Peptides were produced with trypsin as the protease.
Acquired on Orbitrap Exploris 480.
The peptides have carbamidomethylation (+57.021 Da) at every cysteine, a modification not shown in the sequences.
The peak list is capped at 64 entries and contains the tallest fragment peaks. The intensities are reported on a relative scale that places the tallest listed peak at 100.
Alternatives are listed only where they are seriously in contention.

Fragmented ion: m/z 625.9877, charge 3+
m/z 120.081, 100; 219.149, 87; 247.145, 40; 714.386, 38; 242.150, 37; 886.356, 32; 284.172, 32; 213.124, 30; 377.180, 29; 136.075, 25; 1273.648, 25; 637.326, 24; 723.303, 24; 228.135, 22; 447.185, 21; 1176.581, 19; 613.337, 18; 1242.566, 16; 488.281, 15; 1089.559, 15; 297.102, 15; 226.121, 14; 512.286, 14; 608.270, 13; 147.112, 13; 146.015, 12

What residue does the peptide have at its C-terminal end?
Lysine, i.e. K.

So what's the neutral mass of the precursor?
1874.941 Da, the result of (m/z minus 1.00728) times 3.

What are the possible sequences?
FVLQDPSFDLTTLDHK (0.99)

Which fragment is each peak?
120.081,Imm-F
219.149,a(2)
247.145,b(2)
714.386,y(6)
242.150,internal-LQ
284.172,y(2)
1273.648,y(11)
637.326,y(11)^2
447.185,internal-DPSF
1176.581,y(10)
613.337,y(5)
488.281,b(4)
1089.559,y(9)
512.286,y(4)
147.112,y(1)

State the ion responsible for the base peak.
The peak at m/z 120.081 is Imm-F: the immonium ion of phenylalanine.

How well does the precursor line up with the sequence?
The calculated m/z comes out at 625.9878, for an error of -0.1 ppm.